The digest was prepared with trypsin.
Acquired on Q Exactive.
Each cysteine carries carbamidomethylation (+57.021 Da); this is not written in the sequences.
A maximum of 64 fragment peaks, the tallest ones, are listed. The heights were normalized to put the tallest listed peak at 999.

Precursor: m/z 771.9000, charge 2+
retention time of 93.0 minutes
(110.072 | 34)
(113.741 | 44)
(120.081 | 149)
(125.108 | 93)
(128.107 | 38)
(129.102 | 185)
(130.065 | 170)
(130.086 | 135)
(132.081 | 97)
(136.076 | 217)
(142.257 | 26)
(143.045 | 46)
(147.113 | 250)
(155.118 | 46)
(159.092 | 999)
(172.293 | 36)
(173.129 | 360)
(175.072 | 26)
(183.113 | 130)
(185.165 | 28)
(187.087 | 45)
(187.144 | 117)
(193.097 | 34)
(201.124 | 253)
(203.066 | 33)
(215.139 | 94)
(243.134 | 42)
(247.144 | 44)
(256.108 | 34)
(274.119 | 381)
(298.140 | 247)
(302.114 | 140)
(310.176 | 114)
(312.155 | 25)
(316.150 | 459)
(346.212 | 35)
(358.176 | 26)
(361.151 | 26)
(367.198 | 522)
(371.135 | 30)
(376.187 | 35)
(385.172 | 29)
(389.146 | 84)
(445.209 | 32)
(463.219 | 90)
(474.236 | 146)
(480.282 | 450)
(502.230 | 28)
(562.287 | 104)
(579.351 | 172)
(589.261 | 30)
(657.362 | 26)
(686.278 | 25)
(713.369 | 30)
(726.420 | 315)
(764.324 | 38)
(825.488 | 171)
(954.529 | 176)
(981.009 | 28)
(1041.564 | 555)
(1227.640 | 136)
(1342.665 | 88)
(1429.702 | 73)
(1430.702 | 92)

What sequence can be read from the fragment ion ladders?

Precursor: m/z 771.9000; charge: 2+; neutral mass: 1541.785 Da.

y ions read from the C-terminal end; the starting point is water plus a proton (19.018):
y1 147.113: +128.095 = K
y2 310.176: +163.063 = Y
y3 367.198: +57.022 = G
y4 480.282: +113.084 = L/I
y5 579.351: +99.069 = V
y6 726.420: +147.069 = F
y7 825.488: +99.068 = V
y8 954.529: +129.041 = E
y9 1041.564: +87.035 = S
y10 1227.640: +186.076 = W
y11 1342.665: +115.025 = D
y12 1429.702: +87.037 = S
How far from the last y ion to MH+? 113.09 = L/I

We read the b series from the N-terminus, starting from a proton (1.007):
b2 201.124: +200.117 = possibly L/I + S, or T + V (order not shown)
b3 316.150: +115.026 = D
b4 502.230: +186.080 = W
b5 589.261: +87.031 = S

Matched peptide: LSDWSEVFVIGYK. Calculated mass: 1541.777 Da. The mass differences alone cannot distinguish L from I.

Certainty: 99%
Identified fragments: 120.081 (immonium F), 129.102 (y1-H2O), 130.086 (y1-NH3), 136.076 (immonium Y), 147.113 (y1), 159.092 (immonium W), 173.129 (a2), 175.072 (int. SD-CO), 183.113 (b2-H2O), 201.124 (b2), 203.066 (int. SD), 247.144 (int. VF), 256.108 (int. WS-H2O), 274.119 (int. WS), 298.140 (b3-H2O), 302.114 (int. DW), 310.176 (y2), 316.150 (b3), 346.212 (int. VFV), 358.176 (int. EVF-H2O), 367.198 (y3), 371.135 (int. SDW-H2O), 376.187 (int. EVF), 389.146 (int. SDW), 463.219 (int. SEVF), 474.236 (a4), 480.282 (y4), 502.230 (b4), 579.351 (y5), 589.261 (b5), 726.420 (y6), 825.488 (y7), 954.529 (y8), 1041.564 (y9), 1227.640 (y10), 1342.665 (y11), 1429.702 (y12), 1430.702 (y12 iso1)